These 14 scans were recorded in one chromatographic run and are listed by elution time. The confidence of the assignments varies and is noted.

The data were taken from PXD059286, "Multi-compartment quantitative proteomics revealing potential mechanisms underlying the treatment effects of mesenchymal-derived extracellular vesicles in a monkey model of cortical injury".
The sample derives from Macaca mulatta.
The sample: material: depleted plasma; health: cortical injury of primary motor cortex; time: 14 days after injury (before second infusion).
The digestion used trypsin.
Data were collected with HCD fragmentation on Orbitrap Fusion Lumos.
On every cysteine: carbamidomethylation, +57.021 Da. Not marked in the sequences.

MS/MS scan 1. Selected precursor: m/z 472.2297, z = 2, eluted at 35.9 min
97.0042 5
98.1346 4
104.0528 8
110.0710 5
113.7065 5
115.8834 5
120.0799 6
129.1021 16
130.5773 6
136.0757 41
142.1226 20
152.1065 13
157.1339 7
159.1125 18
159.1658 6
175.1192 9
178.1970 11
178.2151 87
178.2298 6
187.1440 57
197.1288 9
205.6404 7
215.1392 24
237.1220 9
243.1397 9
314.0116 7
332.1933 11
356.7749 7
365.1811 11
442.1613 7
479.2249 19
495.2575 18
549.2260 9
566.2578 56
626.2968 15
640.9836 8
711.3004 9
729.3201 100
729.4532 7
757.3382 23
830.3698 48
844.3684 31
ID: LTYSNW(diox)K (prob. 90%)
Modifications: dioxidation on W6
Fragment matches: y2 +W(diox)K (365.1811), y3 +N (479.2249), y4 +S (566.2578), y5 +Y (729.3201), y6 +T (830.3698), b2 +LT (215.1392), y1-H2O (129.1021), y4-NH3 (549.2260), b2-H2O (197.1288), a2 (187.1440), Y immonium (136.0757)

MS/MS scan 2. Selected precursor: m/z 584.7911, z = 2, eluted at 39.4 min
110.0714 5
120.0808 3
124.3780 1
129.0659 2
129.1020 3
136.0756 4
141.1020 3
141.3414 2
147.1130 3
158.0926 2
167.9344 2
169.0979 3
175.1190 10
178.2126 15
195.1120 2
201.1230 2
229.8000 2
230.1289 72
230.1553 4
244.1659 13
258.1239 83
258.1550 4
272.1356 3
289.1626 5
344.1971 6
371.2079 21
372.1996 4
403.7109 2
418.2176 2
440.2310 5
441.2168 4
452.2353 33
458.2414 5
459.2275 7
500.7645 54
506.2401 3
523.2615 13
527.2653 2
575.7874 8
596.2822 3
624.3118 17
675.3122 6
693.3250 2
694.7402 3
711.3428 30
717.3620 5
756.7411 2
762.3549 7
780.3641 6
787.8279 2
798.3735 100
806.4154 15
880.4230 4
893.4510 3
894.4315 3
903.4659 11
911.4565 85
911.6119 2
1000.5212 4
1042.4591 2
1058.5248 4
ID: not identified

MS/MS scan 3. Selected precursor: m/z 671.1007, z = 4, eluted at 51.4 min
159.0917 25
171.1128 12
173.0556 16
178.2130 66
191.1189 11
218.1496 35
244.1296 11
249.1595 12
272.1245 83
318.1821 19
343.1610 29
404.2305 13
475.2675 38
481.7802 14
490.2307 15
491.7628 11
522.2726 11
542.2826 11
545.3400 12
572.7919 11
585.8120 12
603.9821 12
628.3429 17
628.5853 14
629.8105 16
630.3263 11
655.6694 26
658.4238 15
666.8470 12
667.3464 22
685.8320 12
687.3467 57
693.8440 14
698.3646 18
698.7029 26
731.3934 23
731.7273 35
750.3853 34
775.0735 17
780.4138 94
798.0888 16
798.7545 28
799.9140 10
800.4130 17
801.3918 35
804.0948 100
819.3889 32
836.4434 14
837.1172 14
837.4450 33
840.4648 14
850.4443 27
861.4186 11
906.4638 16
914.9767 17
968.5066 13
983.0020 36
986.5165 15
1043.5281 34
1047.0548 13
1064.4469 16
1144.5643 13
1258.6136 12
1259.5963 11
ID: GDVAFVKHQTVLQNTGGKNPDAWAK (prob. 75%); else anything else (prob. 25%)
Fragment matches: y2 +AK (218.1496), y3 +W (404.2305), y4 +A (475.2675), y6 +PD (687.3467), y7 +N (801.3918), y9 +GK (986.5165), y10 +G (1043.5281), y10²⁺ (522.2726), y11 +T (1144.5643), y11²⁺ (572.7919), y12 +N (1258.6136), y12²⁺ (629.8105), y13²⁺ +Q (693.8440), y14²⁺ +L (750.3853), y15²⁺ +V (799.9140), y16²⁺ +T (850.4443), y18²⁺ +HQ (983.0020), y18³⁺ (655.6694), y19²⁺ +K (1047.0548), y19³⁺ (698.3646), y20³⁺ +V (731.3934), y21³⁺ +F (780.4138), y22³⁺ +A (804.0948), y23³⁺ +V (837.1172), b2 +GD (173.0556), b3 +V (272.1245), b4 +A (343.1610), b5 +F (490.2307), b9²⁺ (491.7628), b10²⁺ +T (542.2826), y9-H2O (968.5066), b8-H2O (836.4434), a3 (244.1296), precursor-NH3⁴⁺ (666.8470), int. VA (171.1128), int. VAF (318.1821), W immonium (159.0917), y19³⁺ M+1 (698.7029), y20³⁺ M+1 (731.7273), y15²⁺ M+1 (800.4130), y23³⁺ M+1 (837.4450)

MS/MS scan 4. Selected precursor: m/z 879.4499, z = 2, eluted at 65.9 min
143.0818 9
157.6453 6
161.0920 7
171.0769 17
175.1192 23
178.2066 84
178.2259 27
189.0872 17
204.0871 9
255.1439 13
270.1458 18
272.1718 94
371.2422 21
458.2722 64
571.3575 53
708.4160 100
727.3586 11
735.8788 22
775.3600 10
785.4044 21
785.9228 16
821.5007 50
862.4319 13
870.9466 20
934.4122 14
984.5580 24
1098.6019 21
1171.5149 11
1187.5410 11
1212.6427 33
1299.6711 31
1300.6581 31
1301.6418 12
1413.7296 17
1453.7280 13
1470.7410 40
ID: STVGNSNNYLHLSVPR (prob. 99%)
Modifications: none
Termini: one end was not made by the enzyme
Fragment matches: y1 +R (175.1192), y2 +P (272.1718), y3 +V (371.2422), y4 +S (458.2722), y5 +L (571.3575), y6 +H (708.4160), y7 +L (821.5007), y8 +Y (984.5580), y9 +N (1098.6019), y10 +N (1212.6427), y11 +S (1299.6711), y12 +N (1413.7296), y13 +G (1470.7410), y13²⁺ (735.8788), y14²⁺ +V (785.4044), b2 +ST (189.0872), b11 (1187.5410), y2-NH3 (255.1439), y13-NH3 (1453.7280), y13-NH3²⁺ (727.3586), b2-H2O (171.0769), b3-H2O (270.1458), a2 (161.0920), precursor-NH3²⁺ (870.9466)

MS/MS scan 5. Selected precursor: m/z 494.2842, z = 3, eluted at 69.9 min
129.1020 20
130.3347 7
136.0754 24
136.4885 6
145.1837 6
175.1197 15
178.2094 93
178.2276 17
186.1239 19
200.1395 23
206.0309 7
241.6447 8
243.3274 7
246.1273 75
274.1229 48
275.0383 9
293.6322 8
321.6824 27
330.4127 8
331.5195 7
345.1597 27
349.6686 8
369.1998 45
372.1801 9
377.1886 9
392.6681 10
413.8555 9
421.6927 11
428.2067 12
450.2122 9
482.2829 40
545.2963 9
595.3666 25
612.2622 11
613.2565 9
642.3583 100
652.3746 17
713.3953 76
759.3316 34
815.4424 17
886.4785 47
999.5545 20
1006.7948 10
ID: GLLRPDYALLGHR (prob. 99%)
Modifications: none
Protein's organism: Macaca mulatta
Termini: one end was not made by the enzyme
Fragment matches: y1 +R (175.1197), y3 +GH (369.1998), y4 +L (482.2829), y4²⁺ (241.6447), y5 +L (595.3666), b6 (652.3746), b7 +Y (815.4424), b8 +A (886.4785), b9 +L (999.5545), Y immonium (136.0754)

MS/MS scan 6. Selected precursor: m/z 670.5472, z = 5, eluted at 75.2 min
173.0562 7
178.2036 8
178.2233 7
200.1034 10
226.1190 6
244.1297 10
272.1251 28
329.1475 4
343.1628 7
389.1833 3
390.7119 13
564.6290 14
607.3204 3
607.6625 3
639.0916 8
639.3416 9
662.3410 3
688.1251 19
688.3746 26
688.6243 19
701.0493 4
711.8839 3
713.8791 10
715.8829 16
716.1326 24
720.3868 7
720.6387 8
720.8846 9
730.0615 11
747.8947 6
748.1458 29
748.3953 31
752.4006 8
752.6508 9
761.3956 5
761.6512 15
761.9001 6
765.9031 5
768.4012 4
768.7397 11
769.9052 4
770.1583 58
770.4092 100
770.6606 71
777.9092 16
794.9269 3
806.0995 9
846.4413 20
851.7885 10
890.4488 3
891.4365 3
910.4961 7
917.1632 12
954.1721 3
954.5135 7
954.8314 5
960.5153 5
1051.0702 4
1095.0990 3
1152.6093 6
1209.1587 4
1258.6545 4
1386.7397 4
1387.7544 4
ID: N(deam)GVAQEPVHLDSPAIKHQFLLTGDTQGRYR (prob. 90%)
Modifications: deamidation on N1
Fragment matches: y6²⁺ (390.7119), y12²⁺ (713.8791), y13²⁺ +Q (777.9092), y14²⁺ +H (846.4413), y14³⁺ (564.6290), y15²⁺ +K (910.4961), y15³⁺ (607.3204), y18²⁺ +PAI (1051.0702), y18³⁺ (701.0493), y19³⁺ +S (730.0615), y20³⁺ +D (768.4012), y21³⁺ +L (806.0995), y22³⁺ +H (851.7885), y24³⁺ +PV (917.1632), b2 +N(deam)G (173.0562), b3 +V (272.1251), b4 +A (343.1628), y5-NH3 (662.3410), a3 (244.1297), int. AQE (329.1475), y20³⁺ M+1 (768.7397)

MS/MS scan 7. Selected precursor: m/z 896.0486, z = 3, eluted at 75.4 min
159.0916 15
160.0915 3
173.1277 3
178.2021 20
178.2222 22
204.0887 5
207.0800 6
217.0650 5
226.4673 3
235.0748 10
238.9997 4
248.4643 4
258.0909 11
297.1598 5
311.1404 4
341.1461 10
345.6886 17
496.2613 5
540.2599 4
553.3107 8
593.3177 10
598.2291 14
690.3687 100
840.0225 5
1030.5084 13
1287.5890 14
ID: M(ox)STGMDSLASTDWPCPQDPPPSRH (prob. 80%); else MSTGM(ox)DSLASTDWPCPQDPPPSRH (prob. 5%); else anything else (prob. 15%)
Protein's organism: Macaca mulatta
Fragment matches, assuming the first: y4 (496.2613), y5 +P (593.3177), y5²⁺ (297.1598), y6 +P (690.3687), y6²⁺ (345.6886), y9 +PQD (1030.5084), y11 +PC (1287.5890), b2 +M(ox)S (235.0748), b2-H2O (217.0650), a2 (207.0800), int. PC (258.0909), int. PQD (341.1461), int. PCPQD (598.2291), W immonium (159.0916)

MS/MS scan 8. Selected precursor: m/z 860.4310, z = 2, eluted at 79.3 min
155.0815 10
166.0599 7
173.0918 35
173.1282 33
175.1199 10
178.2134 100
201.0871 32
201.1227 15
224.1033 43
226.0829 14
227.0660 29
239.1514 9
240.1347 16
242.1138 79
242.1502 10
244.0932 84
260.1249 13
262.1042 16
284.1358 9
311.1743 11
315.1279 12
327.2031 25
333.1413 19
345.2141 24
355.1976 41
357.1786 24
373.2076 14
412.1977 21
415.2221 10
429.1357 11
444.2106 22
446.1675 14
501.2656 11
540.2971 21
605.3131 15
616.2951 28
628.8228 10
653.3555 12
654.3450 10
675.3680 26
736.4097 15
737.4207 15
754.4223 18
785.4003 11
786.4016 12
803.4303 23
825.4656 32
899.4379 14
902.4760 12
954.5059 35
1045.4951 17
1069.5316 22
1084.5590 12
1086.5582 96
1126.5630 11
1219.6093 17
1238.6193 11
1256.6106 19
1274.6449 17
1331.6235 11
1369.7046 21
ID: ATSIQDW(ox)VQKTIAEN (prob. 75%); else anything else (prob. 25%)
Fragment matches: y2 +EN (262.1042), y3 +A (333.1413), y6 +KTI (675.3680), y7 +Q (803.4303), y10 +DW(ox)V (1219.6093), b2 +AT (173.0918), b3 +S (260.1249), b4 +I (373.2076), b5 +Q (501.2656), b6 +D (616.2951), b9 +W(ox)VQ (1045.4951), b11 +KT (1274.6449), y2-H2O (244.0932), y3-H2O (315.1279), y7-NH3 (786.4016), y9-H2O (1086.5582), b2-H2O (155.0815), b3-H2O (242.1138), b4-H2O (355.1976), b8-H2O (899.4379), b11-H2O (1256.6106), b11-H2O²⁺ (628.8228), b12-H2O (1369.7046), a4 (345.2141), int. SI-CO (173.1282), int. AE (201.0871), int. SI (201.1227), int. IQ (242.1502), int. IQD (357.1786), int. TIAE (415.2221), int. SIQD (444.2106), int. QDW(ox) (446.1675)

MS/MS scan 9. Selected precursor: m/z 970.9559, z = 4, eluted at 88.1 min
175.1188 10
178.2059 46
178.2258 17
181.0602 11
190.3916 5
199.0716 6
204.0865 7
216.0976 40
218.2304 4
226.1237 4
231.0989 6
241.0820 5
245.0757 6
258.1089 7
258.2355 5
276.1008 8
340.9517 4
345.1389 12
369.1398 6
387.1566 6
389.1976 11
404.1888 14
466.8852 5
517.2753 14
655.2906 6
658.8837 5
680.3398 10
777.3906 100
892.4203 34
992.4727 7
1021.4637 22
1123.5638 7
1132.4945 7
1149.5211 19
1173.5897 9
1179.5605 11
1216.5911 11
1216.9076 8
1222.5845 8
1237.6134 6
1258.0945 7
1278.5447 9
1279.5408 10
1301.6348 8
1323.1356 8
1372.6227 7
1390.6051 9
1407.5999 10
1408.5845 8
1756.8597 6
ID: SQETGDLDVRSLQETDKITEVQEEQEDPYLNDR selected as M+1 (prob. 90%)
Modifications: none
Protein's organism: Macaca mulatta
Fragment matches: y1 +R (175.1188), y3 +ND (404.1888), y4 +L (517.2753), y5 +Y (680.3398), y6 +P (777.3906), y6²⁺ (389.1976), y7 +D (892.4203), y8 +E (1021.4637), y9 +Q (1149.5211), y10 +E (1278.5447), y11 +E (1407.5999), b2 +SQ (216.0976), b3 +E (345.1389), b12 (1301.6348), b20²⁺ (1123.5638), y3-NH3 (387.1566), y9-NH3 (1132.4945), b2-NH3 (199.0716), int. ET (231.0989), int. ED (245.0757), int. QE (258.1089), y10 M+1 (1279.5408)

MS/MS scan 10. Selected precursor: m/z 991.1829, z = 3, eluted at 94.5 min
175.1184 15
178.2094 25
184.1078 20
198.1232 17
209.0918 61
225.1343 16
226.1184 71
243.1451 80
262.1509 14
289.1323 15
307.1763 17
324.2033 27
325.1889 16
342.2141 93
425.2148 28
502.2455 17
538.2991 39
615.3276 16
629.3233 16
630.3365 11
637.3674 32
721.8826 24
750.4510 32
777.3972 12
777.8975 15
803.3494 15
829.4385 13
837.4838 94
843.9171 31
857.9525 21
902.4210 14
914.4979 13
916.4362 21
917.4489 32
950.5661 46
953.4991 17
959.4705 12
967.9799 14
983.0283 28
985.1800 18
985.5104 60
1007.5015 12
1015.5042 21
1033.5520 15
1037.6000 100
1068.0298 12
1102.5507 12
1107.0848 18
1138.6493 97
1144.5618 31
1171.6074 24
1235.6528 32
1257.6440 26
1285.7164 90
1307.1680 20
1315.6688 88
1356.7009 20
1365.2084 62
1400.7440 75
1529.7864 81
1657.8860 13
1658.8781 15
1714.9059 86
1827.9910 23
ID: none found

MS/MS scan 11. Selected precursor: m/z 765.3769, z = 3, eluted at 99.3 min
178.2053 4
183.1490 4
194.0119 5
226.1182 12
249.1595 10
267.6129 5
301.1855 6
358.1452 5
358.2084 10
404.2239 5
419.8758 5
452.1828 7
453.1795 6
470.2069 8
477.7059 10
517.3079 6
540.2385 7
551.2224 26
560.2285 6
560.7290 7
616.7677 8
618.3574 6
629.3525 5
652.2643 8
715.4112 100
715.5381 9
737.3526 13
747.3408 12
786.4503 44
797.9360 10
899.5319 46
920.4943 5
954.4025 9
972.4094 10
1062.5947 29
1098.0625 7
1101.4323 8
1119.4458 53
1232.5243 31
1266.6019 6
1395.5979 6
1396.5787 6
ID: LPQ(deam)GCGEQTM(ox)IYLAPTLAASR (prob. 45%); else LPQGCGEQ(deam)TM(ox)IYLAPTLAASR (prob. 40%); else anything else (prob. 15%)
Fragment matches, assuming the first: y4 (404.2239), y5 +L (517.3079), y6 +T (618.3574), y7 +P (715.4112), y7²⁺ (358.2084), y8 +A (786.4503), y9 +L (899.5319), y10 +Y (1062.5947), b9 (972.4094), b10 +M(ox) (1119.4458), b11 +I (1232.5243), b12 +Y (1395.5979), b9-H2O (954.4025), b10-H2O (1101.4323), a2 (183.1490)

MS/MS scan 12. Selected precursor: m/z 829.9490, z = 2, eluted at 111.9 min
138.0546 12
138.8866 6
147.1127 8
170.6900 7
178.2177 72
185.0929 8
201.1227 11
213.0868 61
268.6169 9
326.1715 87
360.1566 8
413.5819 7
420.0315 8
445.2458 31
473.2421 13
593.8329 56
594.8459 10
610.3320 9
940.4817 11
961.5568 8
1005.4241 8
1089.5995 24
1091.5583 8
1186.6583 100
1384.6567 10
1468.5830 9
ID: PDLFPPNFKSQLQK (prob. 90%)
Modifications: none
Termini: one end was not made by the enzyme
Fragment matches: y1 +K (147.1127), y9 (1089.5995), y10 +P (1186.6583), y10²⁺ (593.8329), b2 +PD (213.0868), b3 +L (326.1715), b4 +F (473.2421), a2 (185.0929), a4 (445.2458)

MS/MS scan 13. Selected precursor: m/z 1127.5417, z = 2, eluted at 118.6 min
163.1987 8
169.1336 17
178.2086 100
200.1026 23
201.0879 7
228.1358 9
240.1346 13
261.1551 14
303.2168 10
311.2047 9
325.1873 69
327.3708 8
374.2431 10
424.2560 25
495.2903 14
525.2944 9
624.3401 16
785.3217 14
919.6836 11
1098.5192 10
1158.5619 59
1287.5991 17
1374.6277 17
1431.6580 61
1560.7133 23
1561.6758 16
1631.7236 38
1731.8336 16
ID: AQPVQVAEGSEPD(-h2o)GFWEALGGK (prob. 30%); else AQPVQVAEGSEPDGFWE(-h2o)ALGGK (prob. 5%); else anything else (prob. 65%)
Fragment matches, assuming the first: y3 +GGK (261.1551), y4 +L (374.2431), y11 (1158.5619), y12 +E (1287.5991), y13 +S (1374.6277), y14 +G (1431.6580), y15 +E (1560.7133), y16 +A (1631.7236), b2 +AQ (200.1026), int. AE (201.0879), int. VQ (228.1358), int. QPV (325.1873), int. PVQV (424.2560), int. PVQVA (495.2903)

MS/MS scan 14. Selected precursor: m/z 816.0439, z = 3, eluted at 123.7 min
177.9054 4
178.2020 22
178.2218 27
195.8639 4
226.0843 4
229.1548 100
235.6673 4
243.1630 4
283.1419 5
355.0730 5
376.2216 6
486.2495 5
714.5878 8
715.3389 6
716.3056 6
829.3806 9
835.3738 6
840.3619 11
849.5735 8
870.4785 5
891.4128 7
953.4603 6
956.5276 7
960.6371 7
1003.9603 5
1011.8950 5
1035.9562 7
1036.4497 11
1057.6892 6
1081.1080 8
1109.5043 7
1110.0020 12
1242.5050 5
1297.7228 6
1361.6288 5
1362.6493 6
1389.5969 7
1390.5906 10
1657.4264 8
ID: N(deam)GKWNDIPCSSSHLALCEFPI (prob. 50%); else NGKWN(deam)DIPCSSSHLALCEFPI (prob. 35%)
Fragment matches, assuming the first: y2 +PI (229.1548), y3 +F (376.2216), b6 (716.3056), b7 +I (829.3806), b16²⁺ (891.4128), b18²⁺ +CE (1035.9562), b19²⁺ +F (1109.5043), b3-H2O (283.1419), b11-H2O (1242.5050), int. GKWN (486.2495), b18²⁺ M+1 (1036.4497), b19²⁺ M+1 (1110.0020)